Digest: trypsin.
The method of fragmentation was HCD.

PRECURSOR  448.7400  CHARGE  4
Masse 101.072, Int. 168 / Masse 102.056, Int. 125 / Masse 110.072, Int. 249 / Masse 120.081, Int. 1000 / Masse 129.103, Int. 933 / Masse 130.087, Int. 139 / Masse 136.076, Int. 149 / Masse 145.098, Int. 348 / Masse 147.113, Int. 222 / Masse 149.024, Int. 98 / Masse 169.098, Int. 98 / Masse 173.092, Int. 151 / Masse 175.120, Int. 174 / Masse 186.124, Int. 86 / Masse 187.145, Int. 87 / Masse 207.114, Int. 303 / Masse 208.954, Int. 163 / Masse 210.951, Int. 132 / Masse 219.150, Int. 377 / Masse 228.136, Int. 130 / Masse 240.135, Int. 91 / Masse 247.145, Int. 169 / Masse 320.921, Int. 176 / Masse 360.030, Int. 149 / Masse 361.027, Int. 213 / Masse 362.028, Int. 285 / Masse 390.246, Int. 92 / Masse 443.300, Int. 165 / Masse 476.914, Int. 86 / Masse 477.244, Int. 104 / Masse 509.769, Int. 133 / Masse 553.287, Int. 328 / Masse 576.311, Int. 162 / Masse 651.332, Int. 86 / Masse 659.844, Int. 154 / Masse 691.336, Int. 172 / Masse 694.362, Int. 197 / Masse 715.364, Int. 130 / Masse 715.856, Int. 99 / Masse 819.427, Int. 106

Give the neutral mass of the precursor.
1790.931 Da, the result of (m/z minus 1.00728) times 4.

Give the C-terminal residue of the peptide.
Arginine, R.

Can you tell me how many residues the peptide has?
A total of 16 residues.

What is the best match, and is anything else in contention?
FVVQNVSAQKDGEKSR
Confidence in the match: 99%

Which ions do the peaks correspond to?
175.12 y1; 390.25 y3; 576.31 y5; 691.34 y6; 819.43 y7; 509.77 y9++; 553.29 y10++; 659.84 y12++; 247.15 b2; 651.33 y12-NH3++; 715.36 y13-NH3++; 219.15 a2; 101.07 immonium Q; 102.06 immonium E; 120.08 immonium F

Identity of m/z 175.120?
m/z 175.120 is y1: the last residue (R), charge 1+.

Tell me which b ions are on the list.
b2.

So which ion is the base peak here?
mz=120.081; ion=immonium F; description=the immonium ion of phenylalanine